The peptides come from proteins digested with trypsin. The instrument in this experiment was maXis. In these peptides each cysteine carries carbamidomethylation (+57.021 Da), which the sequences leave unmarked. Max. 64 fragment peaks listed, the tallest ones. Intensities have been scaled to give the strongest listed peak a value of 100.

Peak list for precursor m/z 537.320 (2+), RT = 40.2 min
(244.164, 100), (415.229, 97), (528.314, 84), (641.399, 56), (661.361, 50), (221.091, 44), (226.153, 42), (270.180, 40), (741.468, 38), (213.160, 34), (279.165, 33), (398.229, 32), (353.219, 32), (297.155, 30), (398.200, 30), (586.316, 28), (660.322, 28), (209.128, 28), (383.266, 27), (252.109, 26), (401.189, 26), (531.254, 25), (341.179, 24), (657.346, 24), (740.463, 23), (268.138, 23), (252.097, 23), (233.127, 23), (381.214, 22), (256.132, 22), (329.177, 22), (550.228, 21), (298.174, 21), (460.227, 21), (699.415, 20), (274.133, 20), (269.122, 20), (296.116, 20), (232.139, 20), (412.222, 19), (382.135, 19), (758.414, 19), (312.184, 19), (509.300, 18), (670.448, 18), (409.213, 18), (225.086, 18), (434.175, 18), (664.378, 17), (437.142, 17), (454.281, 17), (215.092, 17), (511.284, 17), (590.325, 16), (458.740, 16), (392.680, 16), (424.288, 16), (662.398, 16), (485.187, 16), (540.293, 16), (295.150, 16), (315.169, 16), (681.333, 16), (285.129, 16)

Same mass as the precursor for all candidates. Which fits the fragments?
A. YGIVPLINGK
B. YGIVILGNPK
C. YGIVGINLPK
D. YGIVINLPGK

Candidate B.

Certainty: 0.99
Marked peaks:
221.091  b2
226.153  y2-H2O
244.164  y2
269.122  int(GNP)
270.180  int(GIV)
341.179  y3-NH3
383.266  int(GIVI)
398.200  y4-NH3
415.229  y4
511.284  y5-NH3
528.314  y5
641.399  y6
740.463  y7